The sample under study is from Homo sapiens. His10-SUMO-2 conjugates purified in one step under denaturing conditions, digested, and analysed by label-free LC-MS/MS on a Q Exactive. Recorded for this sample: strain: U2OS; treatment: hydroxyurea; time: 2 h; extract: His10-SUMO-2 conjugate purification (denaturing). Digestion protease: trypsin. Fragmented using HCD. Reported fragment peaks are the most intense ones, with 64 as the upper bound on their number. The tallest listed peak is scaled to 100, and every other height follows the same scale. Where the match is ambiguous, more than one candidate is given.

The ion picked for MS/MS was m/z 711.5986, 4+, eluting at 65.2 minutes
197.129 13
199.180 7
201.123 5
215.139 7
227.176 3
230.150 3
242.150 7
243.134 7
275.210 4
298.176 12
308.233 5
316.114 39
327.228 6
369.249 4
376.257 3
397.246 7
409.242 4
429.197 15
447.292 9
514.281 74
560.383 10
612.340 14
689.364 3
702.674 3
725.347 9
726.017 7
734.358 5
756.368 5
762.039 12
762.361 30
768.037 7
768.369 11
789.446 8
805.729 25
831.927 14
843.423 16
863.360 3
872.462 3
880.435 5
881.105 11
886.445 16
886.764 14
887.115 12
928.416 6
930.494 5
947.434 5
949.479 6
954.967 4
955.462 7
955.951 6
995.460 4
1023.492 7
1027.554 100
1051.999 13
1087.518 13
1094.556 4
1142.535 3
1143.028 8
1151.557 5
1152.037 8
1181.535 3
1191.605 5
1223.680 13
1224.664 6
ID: DAELIQAGHMDSRLDELC[Carbamidomethyl]NDIATKK
Certainty: 99%
Mods: carbamidomethylation on C18; Monoisotopic mass: 2842.3589 Da; Matched intensity: 37%; Bonds covered: 16 of 24; From protein: Bromodomain-containing protein 8 (BRD8, Q9H0E9); Location: 125-149; Taxon: Homo sapiens; Precursor neutral mass: 2842.365 Da
Assigned peaks: 275.210 (y2); 376.257 (y3); 447.292 (y4); 560.383 (y5); 789.446 (y7); 949.479 (y8); 1191.605 (y10); 831.927 (y14(2+)); 954.967 (y16(2+)); 1023.492 (y17(2+)); 1051.999 (y18(2+)); 1087.518 (y19(2+)); 725.347 (y19(3+)); 1151.557 (y20(2+)); 768.037 (y20(3+)); 805.729 (y21(3+)); 843.423 (y22(3+)); 886.445 (y23(3+)); 316.114 (b3); 429.197 (b4); 1181.535 (b11); 880.435 (y15-18(2+)); 1142.535 (y20-18(2+)); 1143.028 (y20-17(2+)); 768.369 (y20(3+) iso1); 955.462 (y16(2+) iso1)